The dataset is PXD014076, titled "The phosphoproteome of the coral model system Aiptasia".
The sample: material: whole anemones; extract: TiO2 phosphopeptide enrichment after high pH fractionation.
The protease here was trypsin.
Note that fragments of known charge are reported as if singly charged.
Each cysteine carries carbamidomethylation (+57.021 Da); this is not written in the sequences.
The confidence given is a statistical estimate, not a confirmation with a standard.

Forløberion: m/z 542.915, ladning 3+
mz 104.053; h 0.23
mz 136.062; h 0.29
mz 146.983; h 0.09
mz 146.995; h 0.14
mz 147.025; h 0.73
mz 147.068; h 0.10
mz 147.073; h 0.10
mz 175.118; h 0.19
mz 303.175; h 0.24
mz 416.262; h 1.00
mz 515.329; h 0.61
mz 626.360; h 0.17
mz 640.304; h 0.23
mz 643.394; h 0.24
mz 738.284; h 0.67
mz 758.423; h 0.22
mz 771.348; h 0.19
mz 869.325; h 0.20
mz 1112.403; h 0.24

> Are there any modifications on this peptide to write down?
Yes: phosphorylation on S3.

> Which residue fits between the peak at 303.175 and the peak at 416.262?
The interval measures 113.087 and matches leucine or isoleucine (L/I), residue mass 113.084.

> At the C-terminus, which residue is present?
R, arginine.

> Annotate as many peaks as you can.
y3 = 416.262; b6 = 738.284; y4 = 515.329; b9 = 1112.403; y5 = 643.394; y2 = 303.175; b6-H3PO4 = 640.304; imm M = 104.053; y6 = 758.423; b7 = 869.325; y1 = 175.118; b7-H3PO4 = 771.348; y5-NH3 = 626.360

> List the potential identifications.
RIS(+79.97)ADDMDQVLQR (99%)